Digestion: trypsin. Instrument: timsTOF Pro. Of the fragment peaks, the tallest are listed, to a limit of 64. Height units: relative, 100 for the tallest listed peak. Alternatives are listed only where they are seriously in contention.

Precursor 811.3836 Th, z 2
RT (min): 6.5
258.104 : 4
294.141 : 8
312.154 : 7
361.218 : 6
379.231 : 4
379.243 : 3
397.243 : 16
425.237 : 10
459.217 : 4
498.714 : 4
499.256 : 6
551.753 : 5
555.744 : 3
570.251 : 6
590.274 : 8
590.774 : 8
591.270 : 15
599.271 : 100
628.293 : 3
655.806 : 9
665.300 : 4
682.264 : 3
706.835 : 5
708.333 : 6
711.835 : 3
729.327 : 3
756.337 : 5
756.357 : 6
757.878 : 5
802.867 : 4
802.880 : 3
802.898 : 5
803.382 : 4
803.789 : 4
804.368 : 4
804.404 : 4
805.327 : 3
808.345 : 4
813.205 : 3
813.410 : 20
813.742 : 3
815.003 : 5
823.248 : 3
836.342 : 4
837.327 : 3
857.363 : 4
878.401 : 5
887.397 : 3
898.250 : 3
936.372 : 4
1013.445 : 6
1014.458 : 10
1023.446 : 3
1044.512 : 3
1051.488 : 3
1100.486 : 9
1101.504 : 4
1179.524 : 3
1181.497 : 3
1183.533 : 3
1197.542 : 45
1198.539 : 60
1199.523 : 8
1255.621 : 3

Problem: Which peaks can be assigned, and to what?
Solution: 599.271 = y10++, 1198.539 = y10+ isotope, 1197.542 = y10+, 397.243 = a4+, 425.237 = b4+, 655.806 = y11++, 1100.486 = y9+, 294.141 = b3-H2O+, 590.274 = y10-H2O++, 590.774 = y10-NH3++, 312.154 = b3+, 499.256 = y4+, 1013.445 = y8+, 756.357 = y6+, 498.714 = y8-NH3++, 258.104 = internal QE, 803.382 = prec-NH3++ isotope, 665.300 = b12-H2O++, 1179.524 = y10-H2O+, 802.880 = prec-NH3++, 628.293 = y5+, 729.327 = b13-H2O++

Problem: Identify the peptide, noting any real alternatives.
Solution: [-17.0265]-QVTIPSQEQEHSQK
Confidence in the match: 0.99

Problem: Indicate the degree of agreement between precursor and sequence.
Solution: The calculated value is m/z 811.3945, and the resulting error is -13.4 ppm.

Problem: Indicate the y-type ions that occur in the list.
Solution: y4, y5, y6, y8, y9, y10 and y11.

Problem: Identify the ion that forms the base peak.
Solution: For m/z 599.271, the assignment is y10++: the last 10 residues (PSQEQEHSQK), charge 2+.

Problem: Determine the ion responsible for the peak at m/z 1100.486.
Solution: The ion y9+ accounts for m/z 1100.486: the last 9 residues (SQEQEHSQK), charge 1+.